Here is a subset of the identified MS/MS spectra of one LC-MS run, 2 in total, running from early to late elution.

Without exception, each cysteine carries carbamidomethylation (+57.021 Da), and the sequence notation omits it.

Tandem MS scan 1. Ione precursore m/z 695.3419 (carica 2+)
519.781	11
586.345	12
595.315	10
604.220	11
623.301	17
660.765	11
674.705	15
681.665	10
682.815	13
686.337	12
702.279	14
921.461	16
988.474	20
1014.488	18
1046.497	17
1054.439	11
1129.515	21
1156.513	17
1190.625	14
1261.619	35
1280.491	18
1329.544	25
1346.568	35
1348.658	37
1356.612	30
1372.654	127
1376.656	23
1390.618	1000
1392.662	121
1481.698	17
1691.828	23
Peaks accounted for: 1261.62 = y(11), 1014.49 = b(10), 1129.52 = b(11), 686.34 = parent-H2O++
Assignment: GAADGTNWKIDNK
ID confidence: 0.90

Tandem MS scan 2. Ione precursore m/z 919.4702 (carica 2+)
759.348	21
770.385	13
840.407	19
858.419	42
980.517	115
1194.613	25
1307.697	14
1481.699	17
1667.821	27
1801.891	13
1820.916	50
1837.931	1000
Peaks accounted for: 980.52 = y(9), 1194.61 = y(11), 1307.70 = y(12), 1667.82 = y(16), 759.35 = b(8), 858.42 = b(9), 840.41 = b(9)-H2O, 1837.93 = parent
Assignment: GIEGSSLDVPENIVHSGK
ID confidence: 0.90

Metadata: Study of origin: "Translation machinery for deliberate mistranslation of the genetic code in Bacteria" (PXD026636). Sample from Escherichia coli. Conditions of this sample: material: affinity-purified GFP-mCherry reporter protein; extract: trypsin and chymotrypsin digest. The protease here was trypsin. Instrument | timsTOF Pro.